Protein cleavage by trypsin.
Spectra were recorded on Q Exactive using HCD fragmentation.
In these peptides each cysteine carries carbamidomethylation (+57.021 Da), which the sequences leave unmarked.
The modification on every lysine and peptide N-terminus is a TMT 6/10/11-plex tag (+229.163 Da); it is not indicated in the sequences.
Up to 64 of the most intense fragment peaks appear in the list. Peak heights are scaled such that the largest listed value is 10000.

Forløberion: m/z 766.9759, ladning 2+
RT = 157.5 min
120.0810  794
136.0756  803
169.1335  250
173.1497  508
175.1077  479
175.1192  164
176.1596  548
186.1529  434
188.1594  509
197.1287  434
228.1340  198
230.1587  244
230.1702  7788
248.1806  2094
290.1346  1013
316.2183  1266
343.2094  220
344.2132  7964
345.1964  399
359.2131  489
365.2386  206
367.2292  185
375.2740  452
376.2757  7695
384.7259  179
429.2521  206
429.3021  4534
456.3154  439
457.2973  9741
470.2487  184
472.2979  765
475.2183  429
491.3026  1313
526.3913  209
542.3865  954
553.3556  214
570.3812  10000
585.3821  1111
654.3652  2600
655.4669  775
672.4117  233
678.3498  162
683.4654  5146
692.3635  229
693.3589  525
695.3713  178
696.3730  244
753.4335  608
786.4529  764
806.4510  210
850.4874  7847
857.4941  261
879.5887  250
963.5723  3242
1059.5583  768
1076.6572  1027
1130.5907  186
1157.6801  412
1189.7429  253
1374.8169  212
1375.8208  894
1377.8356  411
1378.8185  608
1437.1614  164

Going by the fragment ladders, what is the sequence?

The uncharged mass of the precursor at m/z 766.9759 (2+) is 1531.937 Da.

y series, C-terminal residue first, counted from water plus a proton (19.018):
y1 376.2757: +357.2579 = K(+229.16)
y2 491.3026: +115.0269 = D
y3 654.3652: +163.0626 = Y
y4 753.4335: +99.0683 = V
y5 850.4874: +97.0539 = P
y6 963.5723: +113.0849 = L/I
y7 1076.6572: +113.0849 = L/I
y8 1189.7429: +113.0857 = L/I
MH+ minus the last y ion: 343.20 = N with the terminal +229.16

Reading the b ions from the N-terminus, with a proton (1.007) as the start:
b1 344.2132: +343.2059 = N with the terminal +229.16
b2 457.2973: +113.0841 = L/I
b3 570.3812: +113.0839 = L/I
b4 683.4654: +113.0842 = L/I
b6 879.5887: +196.1233 = perhaps P + V (order unknown)
b8 1157.6801: +278.0914 = perhaps D + Y, or F + M, or M + M(+15.99) (order unknown)
Final b -> MH+ less water: 357.25 = K(+229.16)

Match: NIILPVYDK, calculated mass 1531.938 Da. Caveat: nothing in these steps tells L from I.

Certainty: 99%
Peak identities: 136.08 [Y immonium], 169.13 [internal PV-CO], 197.13 [internal PV], 230.17 [cleaved tag], 316.22 [a1], 344.21 [b1], 376.28 [y1], 429.30 [a2], 457.30 [b2], 475.22 [internal PVYD], 491.30 [y2], 542.39 [a3], 553.36 [b3-NH3], 570.38 [b3], 654.37 [y3], 655.47 [a4], 683.47 [b4], 753.43 [y4], 850.49 [y5], 879.59 [b6], 963.57 [y6], 1076.66 [y7], 1157.68 [b8], 1189.74 [y8]